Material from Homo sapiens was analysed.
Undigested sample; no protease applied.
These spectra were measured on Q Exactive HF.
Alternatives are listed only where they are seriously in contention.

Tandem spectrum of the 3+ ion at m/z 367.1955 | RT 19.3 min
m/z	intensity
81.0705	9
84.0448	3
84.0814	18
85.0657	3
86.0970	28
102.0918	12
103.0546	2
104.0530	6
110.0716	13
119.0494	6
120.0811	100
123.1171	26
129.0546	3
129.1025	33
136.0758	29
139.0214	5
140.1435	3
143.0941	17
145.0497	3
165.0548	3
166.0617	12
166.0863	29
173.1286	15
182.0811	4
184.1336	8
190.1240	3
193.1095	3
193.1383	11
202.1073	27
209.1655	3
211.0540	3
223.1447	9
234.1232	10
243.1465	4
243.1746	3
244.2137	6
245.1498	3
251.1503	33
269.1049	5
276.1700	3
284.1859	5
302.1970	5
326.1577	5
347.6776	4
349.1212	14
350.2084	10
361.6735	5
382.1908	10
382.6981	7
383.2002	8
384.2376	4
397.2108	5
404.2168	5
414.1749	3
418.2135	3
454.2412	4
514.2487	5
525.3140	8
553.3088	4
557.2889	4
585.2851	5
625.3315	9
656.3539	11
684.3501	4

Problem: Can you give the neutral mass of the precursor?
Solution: Applying (m/z − 1.00728) × 3 yields 1098.565 Da.

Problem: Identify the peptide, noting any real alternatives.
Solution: LHMPERAVF (prob. 98%)

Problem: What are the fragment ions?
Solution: {"120.0811": "F immonium", "251.1503": "b2", "166.0863": "y1", "86.0970": "L/I immonium", "110.0716": "H immonium", "382.1908": "b3", "382.6981": "b6(2+)", "104.0530": "M immonium", "454.2412": "int(PERA)", "553.3088": "int(PERAV)", "418.2135": "b7(2+)", "84.0448": "E-18 immonium"}

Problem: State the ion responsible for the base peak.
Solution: That peak, m/z 120.0811, is F immonium: the immonium ion of phenylalanine.

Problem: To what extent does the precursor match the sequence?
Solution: +0.2 ppm, based on a calculated m/z of 367.1954.

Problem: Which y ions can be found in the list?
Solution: y1.

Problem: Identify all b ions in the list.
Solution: b2, b3, b6 and b7.